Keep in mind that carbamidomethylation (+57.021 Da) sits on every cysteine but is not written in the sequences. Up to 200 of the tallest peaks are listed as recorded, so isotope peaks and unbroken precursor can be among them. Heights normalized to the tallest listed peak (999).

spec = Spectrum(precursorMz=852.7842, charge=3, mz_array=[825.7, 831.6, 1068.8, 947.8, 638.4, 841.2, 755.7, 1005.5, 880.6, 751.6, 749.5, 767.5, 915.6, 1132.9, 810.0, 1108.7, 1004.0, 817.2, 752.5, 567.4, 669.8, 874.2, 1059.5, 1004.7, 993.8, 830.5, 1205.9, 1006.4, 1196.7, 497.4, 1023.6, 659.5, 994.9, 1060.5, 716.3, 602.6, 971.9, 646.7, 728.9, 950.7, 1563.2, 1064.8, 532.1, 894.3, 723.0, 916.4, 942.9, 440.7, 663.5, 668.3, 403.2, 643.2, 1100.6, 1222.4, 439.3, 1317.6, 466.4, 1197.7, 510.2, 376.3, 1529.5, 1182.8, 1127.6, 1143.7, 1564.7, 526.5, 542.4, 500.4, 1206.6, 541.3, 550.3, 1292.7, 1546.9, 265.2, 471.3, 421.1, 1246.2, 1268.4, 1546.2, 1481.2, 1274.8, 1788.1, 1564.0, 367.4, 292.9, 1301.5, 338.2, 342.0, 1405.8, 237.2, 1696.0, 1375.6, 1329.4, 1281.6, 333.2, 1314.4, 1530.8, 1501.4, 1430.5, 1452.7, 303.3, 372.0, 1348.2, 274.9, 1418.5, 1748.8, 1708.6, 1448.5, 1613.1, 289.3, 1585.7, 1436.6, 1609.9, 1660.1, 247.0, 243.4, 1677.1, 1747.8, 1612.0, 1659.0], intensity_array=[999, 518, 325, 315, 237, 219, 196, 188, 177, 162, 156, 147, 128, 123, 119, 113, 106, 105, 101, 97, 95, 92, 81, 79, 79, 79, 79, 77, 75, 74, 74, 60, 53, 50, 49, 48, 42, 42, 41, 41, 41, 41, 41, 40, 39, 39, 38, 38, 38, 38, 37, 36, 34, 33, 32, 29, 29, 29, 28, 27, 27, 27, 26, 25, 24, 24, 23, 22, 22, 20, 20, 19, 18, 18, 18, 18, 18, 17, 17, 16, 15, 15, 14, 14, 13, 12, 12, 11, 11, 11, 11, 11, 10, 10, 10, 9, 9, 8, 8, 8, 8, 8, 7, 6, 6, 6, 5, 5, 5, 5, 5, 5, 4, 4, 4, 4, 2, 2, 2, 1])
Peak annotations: y3 +YRK (466.4), y4 +T (567.4), y5 +A (638.4), y6 +I (751.6), y6(2+) (376.3), y7 +E (880.6), y8(2+) +I (497.4), y9 +D (1108.7), y13(2+) (767.5), y14(2+) +V (817.2), y15(2+) +N (874.2), y16(2+) +M(ox) (947.8), y17(2+) +L (1004.0), y17(3+) (669.8), y18(2+) +E (1068.8), y19(2+) +Q (1132.9), y19(3+) (755.7), y20(3+) +Y (810.0), b5 (663.5), b8 +M(ox)NV (1023.6), b19(2+) (1127.6), y10-18(2+) (602.6), y19-18(3+) (749.5), b3-18 (403.2), b8-18 (1005.5), b11-18 (1317.6), b11-18(2+) (659.5), b20-18(2+) (1196.7), y6 M+1 (752.5), b8-18 M+1 (1006.4)
Interpretation: EYQELM(ox)NVKLALDIEIATYRK (0.99)
Modifications: oxidation on M6
Formula: C114H186N28O36S
Monoisotopic mass: 2555.3305 Da
Matched intensity: 47%
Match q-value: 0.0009
Protein match: Keratin, type II cytoskeletal 8 (KRT8, P05787)

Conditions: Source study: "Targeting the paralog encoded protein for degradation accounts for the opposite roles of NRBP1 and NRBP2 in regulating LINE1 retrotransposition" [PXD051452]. Organism(s): Homo sapiens. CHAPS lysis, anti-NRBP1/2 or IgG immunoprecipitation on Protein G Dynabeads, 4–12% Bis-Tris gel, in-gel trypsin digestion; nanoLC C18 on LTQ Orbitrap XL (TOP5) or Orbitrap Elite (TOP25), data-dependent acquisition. The sample: strain: MCF-7; material: cells; extract: immunoprecipitate, in-gel trypsin digest. The proteins were cleaved with trypsin. The fragment scans are low resolution (about ±0.5 m/z).